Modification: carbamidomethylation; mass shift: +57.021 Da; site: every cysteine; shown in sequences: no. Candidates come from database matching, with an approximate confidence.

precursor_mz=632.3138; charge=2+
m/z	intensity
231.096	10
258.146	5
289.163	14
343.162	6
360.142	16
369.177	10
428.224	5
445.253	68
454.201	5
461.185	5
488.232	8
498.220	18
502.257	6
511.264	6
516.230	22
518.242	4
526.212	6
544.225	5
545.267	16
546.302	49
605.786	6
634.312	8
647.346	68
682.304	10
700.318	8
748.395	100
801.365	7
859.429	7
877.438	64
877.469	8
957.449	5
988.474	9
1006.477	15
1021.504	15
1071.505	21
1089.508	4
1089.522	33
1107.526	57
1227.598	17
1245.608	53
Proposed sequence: GVTEETTTGVNR, secure, 99%
Mods: none
Elemental formula: C50H86N16O22
Precursor mass error: +2.2 ppm
Explained intensity: 81%
Cleavages seen: 9 of 11
Taxon: Brucella abortus
Order not shown by the fragments: G1-V2, G9-V10
Peak labels:
- int. TE, 231.10
- b3, 258.15
- y2, 289.16
- int. TEE, 360.14
- b4-H2O, 369.18
- y4-NH3, 428.22
- y4, 445.25
- int. TEET, 461.19
- a5, 488.23
- b5-H2O, 498.22
- b5, 516.23
- y10-H2O(2+), 545.27
- y5, 546.30
- y6, 647.35
- b7-H2O, 700.32
- y7, 748.40
- b8-H2O, 801.37
- y8-H2O, 859.43
- y8, 877.44
- b10-H2O, 957.45
- y9-H2O, 988.47
- y9, 1006.48
- b11-H2O, 1071.51
- b11, 1089.51
- y10-H2O, 1089.52
- y10, 1107.53

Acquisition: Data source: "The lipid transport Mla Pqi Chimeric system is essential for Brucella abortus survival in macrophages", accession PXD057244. This sample is of Brucella abortus origin. The sample: material: cell lysate; extract: Strep-tag affinity pull-down of MpcA (MagStrep XT beads). Digestion was done with trypsin. MS instrument: timsTOF Pro.